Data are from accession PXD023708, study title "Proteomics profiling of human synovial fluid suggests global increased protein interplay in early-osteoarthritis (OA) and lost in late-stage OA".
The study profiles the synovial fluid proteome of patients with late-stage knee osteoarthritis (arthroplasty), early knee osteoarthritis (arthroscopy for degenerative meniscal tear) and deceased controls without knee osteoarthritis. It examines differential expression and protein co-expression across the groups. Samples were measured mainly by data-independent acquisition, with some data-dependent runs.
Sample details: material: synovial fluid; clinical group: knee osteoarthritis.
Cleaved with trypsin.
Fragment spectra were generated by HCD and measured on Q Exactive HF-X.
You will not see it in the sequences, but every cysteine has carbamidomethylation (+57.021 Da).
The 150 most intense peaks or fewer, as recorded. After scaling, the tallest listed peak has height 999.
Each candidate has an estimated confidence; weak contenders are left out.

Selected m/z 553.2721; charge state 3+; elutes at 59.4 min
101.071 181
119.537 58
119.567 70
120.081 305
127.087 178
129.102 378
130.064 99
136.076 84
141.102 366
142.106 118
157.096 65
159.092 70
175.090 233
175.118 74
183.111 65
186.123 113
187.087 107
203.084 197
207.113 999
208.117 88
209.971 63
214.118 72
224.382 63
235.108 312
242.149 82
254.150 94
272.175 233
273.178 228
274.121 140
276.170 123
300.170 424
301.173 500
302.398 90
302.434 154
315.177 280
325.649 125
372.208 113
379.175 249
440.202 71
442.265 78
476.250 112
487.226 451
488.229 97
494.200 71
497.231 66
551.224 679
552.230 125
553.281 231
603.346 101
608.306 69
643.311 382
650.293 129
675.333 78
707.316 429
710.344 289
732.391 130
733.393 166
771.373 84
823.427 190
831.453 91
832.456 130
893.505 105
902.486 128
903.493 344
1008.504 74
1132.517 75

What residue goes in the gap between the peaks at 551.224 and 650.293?
A gap of 99.069 fits valine (V), residue mass 99.068.

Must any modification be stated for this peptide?
Yes, record oxidation on M13.

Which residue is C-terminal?
That is arginine (R).

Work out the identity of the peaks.
101.071 → Imm-Q
120.081 → Imm-F
175.118 → y1
207.113 → a2
208.117 → a2 isotope
214.118 → internal GVG
235.108 → b2
315.177 → y3-CH4SO
325.649 → y6^2+
379.175 → y3
442.265 → internal KEAL
476.250 → b8^2+
487.226 → y5-CH4SO
488.229 → y5-CH4SO isotope
494.200 → y4
551.224 → y5
552.230 → y5 isotope
643.311 → y7-CH4SO
650.293 → y6
707.316 → y7
710.344 → b6
771.373 → y8-CH4SO
823.427 → b7
1008.504 → b9

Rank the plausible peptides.
1. SFFKEALQGVGDM[+15.9949]GR: near certain
Probably co-isolated: AMAVEDIISR (2+, m/z 552.79): b2 203.084, b3 274.121, y5 603.346, y6 732.391, y7 831.453, y8 902.486